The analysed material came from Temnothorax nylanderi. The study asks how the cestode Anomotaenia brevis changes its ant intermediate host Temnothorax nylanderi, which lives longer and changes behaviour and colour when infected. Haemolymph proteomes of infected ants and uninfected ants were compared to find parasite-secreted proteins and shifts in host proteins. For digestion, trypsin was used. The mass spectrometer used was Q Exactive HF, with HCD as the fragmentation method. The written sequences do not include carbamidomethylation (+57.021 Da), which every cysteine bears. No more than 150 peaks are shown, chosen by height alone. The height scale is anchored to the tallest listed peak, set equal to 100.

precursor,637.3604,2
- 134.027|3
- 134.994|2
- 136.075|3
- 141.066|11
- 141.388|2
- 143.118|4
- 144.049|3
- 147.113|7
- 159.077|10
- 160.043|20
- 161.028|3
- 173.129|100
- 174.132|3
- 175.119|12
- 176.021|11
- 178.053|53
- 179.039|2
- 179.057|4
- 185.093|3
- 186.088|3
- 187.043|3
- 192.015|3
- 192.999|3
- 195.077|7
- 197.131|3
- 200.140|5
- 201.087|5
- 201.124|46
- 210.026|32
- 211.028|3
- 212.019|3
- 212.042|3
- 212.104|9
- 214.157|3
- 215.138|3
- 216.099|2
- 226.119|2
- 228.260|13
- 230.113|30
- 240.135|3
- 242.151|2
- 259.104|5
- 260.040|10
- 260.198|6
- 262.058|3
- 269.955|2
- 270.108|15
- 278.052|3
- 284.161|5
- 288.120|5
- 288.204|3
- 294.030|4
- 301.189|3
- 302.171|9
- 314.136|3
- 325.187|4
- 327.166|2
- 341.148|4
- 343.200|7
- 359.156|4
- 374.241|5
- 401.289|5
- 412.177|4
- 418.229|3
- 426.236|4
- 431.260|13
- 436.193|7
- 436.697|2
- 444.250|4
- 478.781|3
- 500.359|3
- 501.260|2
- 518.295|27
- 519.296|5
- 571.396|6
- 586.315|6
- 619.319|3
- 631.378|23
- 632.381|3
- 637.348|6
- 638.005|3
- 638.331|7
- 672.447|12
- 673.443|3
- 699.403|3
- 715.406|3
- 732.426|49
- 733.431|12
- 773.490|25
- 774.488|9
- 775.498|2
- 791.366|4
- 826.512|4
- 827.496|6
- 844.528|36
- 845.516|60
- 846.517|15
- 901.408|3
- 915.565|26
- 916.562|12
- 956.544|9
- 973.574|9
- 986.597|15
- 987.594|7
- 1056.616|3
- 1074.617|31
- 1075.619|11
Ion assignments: 141.066 = b2-18; 159.077 = b2; 175.119 = y1; 270.108 = b3-18; 288.120 = b3; 288.204 = y2; 341.148 = b4-18; 359.156 = b4; 401.289 = y3; 500.359 = y4; 571.396 = y5; 672.447 = y6; 773.490 = y7; 774.488 = y7 iso1; 775.498 = y7 iso2; 826.512 = y8-18; 827.496 = y8-17; 844.528 = y8; 915.565 = y9; 916.562 = y9 iso1; 986.597 = y10; 987.594 = y10 iso1
Sequence: GTEAAATTAVLLR, probability 99%
Modified residues: none | Monoisotopic mass: 1272.7038 Da | Mass error: +1.9 ppm | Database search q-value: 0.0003 | Observed mass: 1272.706 Da | Order not shown by the fragments: G1-T2